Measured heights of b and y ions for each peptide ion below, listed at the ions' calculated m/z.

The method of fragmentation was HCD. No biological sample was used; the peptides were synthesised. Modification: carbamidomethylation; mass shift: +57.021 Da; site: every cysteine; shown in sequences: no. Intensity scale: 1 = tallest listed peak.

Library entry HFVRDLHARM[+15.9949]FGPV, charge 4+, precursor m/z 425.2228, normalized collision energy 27
(215.139, 0.08) (y2)
(285.135, 0.02) (b2)
(302.496, 0.01) (b7+++)
(328.169, 0.03) (b5++)
(378.209, 0.02) (b9+++)
(427.221, 0.04) (b10+++)
(453.241, 0.02) (b7++)
(476.244, 0.11) (b11+++)
(495.251, 1.00) (b12+++)
(655.331, 0.01) (b5)

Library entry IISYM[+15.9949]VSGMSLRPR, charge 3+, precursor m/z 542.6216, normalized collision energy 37
(175.119, 0.39) (y1)
(227.175, 0.44) (b2)
(272.172, 0.56) (y2)
(314.207, 0.11) (b3)
(408.729, 0.28) (y7++)
(452.245, 0.67) (y8++)
(501.779, 0.72) (y9++)
(575.297, 0.50) (y10++)
(628.389, 0.06) (y5)
(656.829, 0.17) (y11++)
(700.345, 1.00) (y12++)
(756.887, 0.17) (y13++)
(816.451, 0.22) (y7)
(903.483, 0.61) (y8)
(1002.551, 0.11) (y9)

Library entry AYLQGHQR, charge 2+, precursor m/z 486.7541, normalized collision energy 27
(175.119, 0.33) (y1)
(235.108, 0.77) (b2)
(303.178, 0.14) (y2)
(313.162, 0.06) (y5++)
(348.192, 0.22) (b3)
(369.704, 0.84) (y6++)
(440.236, 0.13) (y3)
(451.236, 0.42) (y7++)
(497.258, 0.79) (y4)
(625.316, 1.00) (y5)
(738.401, 0.92) (y6)
(798.389, 0.07) (b7)

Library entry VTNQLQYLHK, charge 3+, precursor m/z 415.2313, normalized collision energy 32
(147.113, 0.37) (y1)
(201.123, 0.25) (b2)
(284.172, 1.00) (y2)
(315.166, 0.06) (b3)
(397.256, 0.30) (y3)
(401.235, 0.04) (y6++)
(443.225, 0.22) (b4)
(522.285, 0.08) (y8++)
(556.309, 0.04) (b5)
(560.319, 0.54) (y4)
(572.809, 0.10) (y9++)
(688.378, 0.44) (y5)
(801.462, 0.62) (y6)
(929.520, 0.17) (y7)
(1043.563, 0.04) (y8)

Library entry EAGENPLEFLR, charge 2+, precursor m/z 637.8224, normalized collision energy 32
(175.119, 0.16) (y1)
(201.087, 0.05) (b2)
(258.108, 0.05) (b3)
(288.203, 0.06) (y2)
(387.151, 0.03) (b4)
(387.729, 0.16) (y6++)
(435.271, 0.20) (y3)
(444.751, 0.01) (y7++)
(501.194, 0.02) (b5)
(564.314, 0.22) (y4)
(677.398, 0.12) (y5)
(774.451, 1.00) (y6)
(888.494, 0.35) (y7)
(1017.536, 0.05) (y8)
(1074.558, 0.23) (y9)

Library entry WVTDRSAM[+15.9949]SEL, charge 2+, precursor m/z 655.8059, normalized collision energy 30
(132.102, 0.12) (y1)
(261.145, 0.04) (y2)
(286.155, 0.41) (b2)
(348.177, 0.07) (y3)
(373.185, 0.02) (b6++)
(387.203, 0.04) (b3)
(408.704, 0.01) (b7++)
(482.221, 0.06) (b8++)
(495.212, 0.03) (y4)
(525.737, 0.06) (b9++)
(590.259, 0.05) (b10++)
(658.331, 0.06) (b5)
(745.363, 0.05) (b6)
(809.382, 0.04) (y7)
(816.400, 0.12) (b7)
(924.409, 0.08) (y8)
(963.435, 0.24) (b8)
(1025.457, 1.00) (y9)
(1050.467, 0.12) (b9)
(1124.525, 0.16) (y10)
(1179.510, 0.13) (b10)

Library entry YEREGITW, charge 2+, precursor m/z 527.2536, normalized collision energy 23
(205.097, 0.67) (y1)
(293.113, 0.06) (b2)
(306.145, 0.63) (y2)
(425.209, 0.11) (b7++)
(449.214, 0.04) (b3)
(578.257, 0.02) (b4)
(635.278, 0.02) (b5)
(748.362, 0.74) (b6)
(761.394, 0.12) (y6)
(849.410, 1.00) (b7)
(890.437, 0.04) (y7)

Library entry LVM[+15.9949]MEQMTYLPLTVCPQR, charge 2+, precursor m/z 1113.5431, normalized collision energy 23
(175.119, 0.03) (y1)
(400.230, 0.15) (y3)
(491.236, 0.03) (b4)
(560.261, 0.32) (y4)
(620.278, 0.02) (b5)
(659.329, 0.05) (y5)
(748.337, 0.09) (b6)
(760.377, 0.11) (y6)
(879.377, 0.07) (b7)
(970.514, 1.00) (y8)
(980.425, 0.08) (b8)
(1007.467, 0.09) (y16++)
(1083.598, 0.29) (y9)
(1143.488, 0.17) (b9)
(1246.661, 0.14) (y10)
(1256.572, 0.32) (b10)
(1347.709, 0.12) (y11)
(1478.749, 0.03) (y12)

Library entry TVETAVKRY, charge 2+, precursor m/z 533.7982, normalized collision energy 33
(182.081, 0.04) (y1)
(201.123, 0.36) (b2)
(283.176, 0.01) (y4++)
(318.695, 0.01) (y5++)
(330.166, 0.07) (b3)
(338.182, 0.05) (y2)
(369.219, 0.08) (y6++)
(431.214, 0.02) (b4)
(433.740, 0.19) (y7++)
(443.261, 0.02) (b8++)
(466.277, 0.09) (y3)
(483.274, 0.09) (y8++)
(502.251, 0.01) (b5)
(565.346, 0.15) (y4)
(636.383, 0.21) (y5)
(737.430, 0.42) (y6)
(866.473, 1.00) (y7)
(965.541, 0.02) (y8)

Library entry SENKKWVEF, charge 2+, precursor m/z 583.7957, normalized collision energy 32
(166.086, 1.00) (y1)
(217.082, 0.91) (b2)
(295.129, 0.30) (y2)
(331.125, 0.16) (b3)
(387.201, 0.14) (b6++)
(394.197, 0.05) (y3)
(436.735, 0.30) (b7++)
(459.220, 0.16) (b4)
(475.758, 0.52) (y7++)
(501.256, 0.57) (b8++)
(540.280, 0.14) (y8++)
(580.277, 0.05) (y4)
(587.315, 0.34) (b5)
(708.372, 0.34) (y5)
(773.394, 0.50) (b6)
(836.466, 0.23) (y6)
(872.462, 0.73) (b7)
(950.509, 0.32) (y7)
(1001.505, 0.16) (b8)

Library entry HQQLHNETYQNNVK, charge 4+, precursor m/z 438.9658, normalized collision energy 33
(147.113, 0.19) (y1)
(246.181, 0.15) (y2)
(266.125, 0.18) (b2)
(322.667, 0.33) (b5++)
(330.158, 0.03) (b8+++)
(360.224, 0.12) (y3)
(379.688, 0.72) (b6++)
(383.198, 0.01) (y6++)
(394.183, 0.16) (b3)
(427.199, 0.03) (b10+++)
(444.210, 1.00) (b7++)
(474.267, 0.43) (y4)
(494.733, 0.63) (b8++)
(503.227, 0.08) (b12+++)
(507.267, 0.23) (b4)
(576.265, 0.06) (b9++)
(602.326, 0.21) (y5)
(640.294, 0.01) (b10++)
(644.326, 0.18) (b5)
(697.316, 0.01) (b11++)
(744.365, 0.01) (y12++)
(758.369, 0.03) (b6)
(765.389, 0.03) (y6)
(887.412, 0.02) (b7)
(988.460, 0.02) (b8)

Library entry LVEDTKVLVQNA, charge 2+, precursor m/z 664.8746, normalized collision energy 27
(204.098, 0.54) (y2)
(213.160, 1.00) (b2)
(332.156, 0.37) (y3)
(342.202, 0.13) (b3)
(431.225, 0.18) (y4)
(457.229, 0.09) (b4)
(544.309, 0.04) (y5)
(558.277, 0.10) (b5)
(558.798, 0.04) (y10++)
(563.329, 0.13) (b10++)
(686.372, 0.22) (b6)
(771.472, 0.08) (y7)
(785.440, 0.42) (b7)
(872.520, 0.10) (y8)
(898.524, 0.39) (b8)
(987.547, 0.26) (y9)
(997.593, 0.43) (b9)
(1116.589, 0.81) (y10)
(1125.651, 0.23) (b10)

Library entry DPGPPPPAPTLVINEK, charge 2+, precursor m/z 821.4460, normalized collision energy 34
(147.113, 1.00) (y1)
(213.087, 0.26) (b2)
(270.108, 0.33) (b3)
(276.155, 0.14) (y2)
(367.161, 0.49) (b4)
(390.198, 0.21) (y3)
(457.271, 0.08) (y8++)
(464.214, 0.13) (b5)
(503.282, 0.24) (y4)
(541.316, 0.09) (y10++)
(589.843, 0.72) (y11++)
(602.351, 0.12) (y5)
(638.369, 0.71) (y12++)
(686.895, 0.52) (y13++)
(715.435, 0.05) (y6)
(729.357, 0.05) (b8)
(913.535, 0.26) (y8)
(984.572, 0.10) (y9)
(1081.625, 0.33) (y10)
(1178.678, 0.71) (y11)
(1275.731, 0.59) (y12)